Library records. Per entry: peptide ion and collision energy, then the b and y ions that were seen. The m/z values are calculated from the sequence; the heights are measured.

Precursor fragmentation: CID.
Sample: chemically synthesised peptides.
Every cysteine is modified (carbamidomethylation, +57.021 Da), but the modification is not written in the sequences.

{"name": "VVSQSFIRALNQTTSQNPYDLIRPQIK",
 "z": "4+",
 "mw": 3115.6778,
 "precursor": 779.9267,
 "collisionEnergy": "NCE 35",
 "mass": [459.264,485.308,494.782,495.612,501.267,551.324,558.305,573.338,608.346,621.864,634.674,641.409,648.335,672.375,678.885,710.383,722.899,734.062,742.915,754.493,761.419,786.431,823.791,836.954,867.577,872.813,880.968,887.478,901.824,910.484,917.520,944.510,951.508,953.170,973.521,982.604,988.557,990.865,1006.544,1008.529,1065.071,1100.590,1101.641,1215.684,1242.720],
 "i": [2.0,2.0,2.0,3.0,3.0,4.0,1.0,2.0,5.0,5.0,3.0,2.0,2.0,12.0,8.0,4.0,13.0,5.0,4.0,3.0,4.0,5.0,14.0,34.0,5.0,23.0,3.0,25.0,26.0,1.0,2.0,6.0,5.0,3.0,100.0,2.0,4.0,2.0,5.0,23.0,2.0,1.0,6.0,1.0,1.0],
 "ann": ["b8^2","y4","b9^2","y12^3","b5","b10^2","y14^3","y9^2","b11^2","y10^2","y16^3","y5","b6","b12^2","y11^2","y18^3","b13^2","y19^3","y12^2","y6","b7","y13^2","y21^3","y14^2","y7","y22^3","b16^2","y15^2","y23^3","b24^3","b8","y24^3","y16^2","b25^3","y25^3","y8","b9","b26^3","y26^3","y17^2","y18^2","y19^2","b10","b11","y10"]}

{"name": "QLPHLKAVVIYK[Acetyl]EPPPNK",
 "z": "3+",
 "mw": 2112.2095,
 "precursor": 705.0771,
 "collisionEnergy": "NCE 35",
 "mass": [228.134,242.150,261.156,276.661,295.176,339.203,341.182,358.208,359.224,394.742,426.235,444.277,455.261,476.262,493.811,507.766,550.353,552.314,564.308,589.346,613.843,631.885,663.377,681.357,698.895,716.937,717.441,762.943,781.459,788.478,819.485,829.985,851.462,878.511,887.546,888.014,927.038,936.541,984.059,986.615,993.083,1014.525,1099.699,1127.609,1226.678,1262.762],
 "i": [2.0,5.0,2.0,3.0,2.0,2.0,5.0,6.0,2.0,3.0,5.0,4.0,16.0,4.0,5.0,18.0,11.0,100.0,14.0,4.0,12.0,19.0,19.0,36.0,4.0,14.0,14.0,5.0,79.0,4.0,3.0,8.0,27.0,10.0,6.0,4.0,9.0,81.0,8.0,7.0,5.0,29.0,8.0,13.0,3.0,6.0],
 "ann": ["y4^2","b2","y2","y5^2","b5^2","b3","y6^2","y3","b6^2","b7^2","y7^2","b8^2","y4","b4","b9^2","y8^2","b10^2","y5","y9^2","b5","y10^2","b11^2","y11^2","y6","y12^2","b12^2","b6","y13^2","b13^2","b7","y14^2","b14^2","y7","b15^2","b8","y15^2","b16^2","y16^2","b17^2","b9","y17^2","y8","b10","y9","y10","b11"]}

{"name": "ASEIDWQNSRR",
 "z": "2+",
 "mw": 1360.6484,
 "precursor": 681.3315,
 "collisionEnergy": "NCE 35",
 "mass": [288.119,401.203,423.720,481.234,516.230,532.295,537.776,594.276,602.297,645.813,660.354,830.368,846.433,944.411,1187.544],
 "i": [2.0,2.0,100.0,3.0,3.0,1.0,14.0,1.0,2.0,1.0,3.0,3.0,4.0,10.0,6.0],
 "ann": ["b3","b4","y6^2","y7^2","b5","y4","y8^2","b10^2","y9^2","y10^2","y5","b7","y6","b8","b10"]}

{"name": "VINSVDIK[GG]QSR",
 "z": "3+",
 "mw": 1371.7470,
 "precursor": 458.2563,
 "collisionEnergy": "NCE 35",
 "mass": [175.119,213.160,262.151,316.677,327.203,373.219,390.210,414.235,430.733,480.267,492.280,523.783,580.805,628.330,632.347,637.347,860.458],
 "i": [2.0,8.0,2.0,3.0,2.0,7.0,4.0,13.0,14.0,4.0,14.0,6.0,100.0,3.0,2.0,12.0,2.0],
 "ann": ["y1","b2","y2","y4^2","b3","y5^2","y3","b4","y6^2","y7^2","b8^2","y8^2","y9^2","b6","y4","y10^2","y6"]}

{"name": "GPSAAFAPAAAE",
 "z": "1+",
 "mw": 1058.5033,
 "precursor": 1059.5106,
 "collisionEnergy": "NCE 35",
 "mass": [361.172,458.225,529.262,531.256,602.293,676.330,699.346,747.367,770.383,818.404,841.420,912.457,1002.489],
 "i": [1.0,64.0,37.0,8.0,47.0,10.0,8.0,7.0,29.0,7.0,86.0,100.0,1.0],
 "ann": ["y4","y5","y6","b6","b7","y7","b8","y8","b9","y9","b10","b11","y11"]}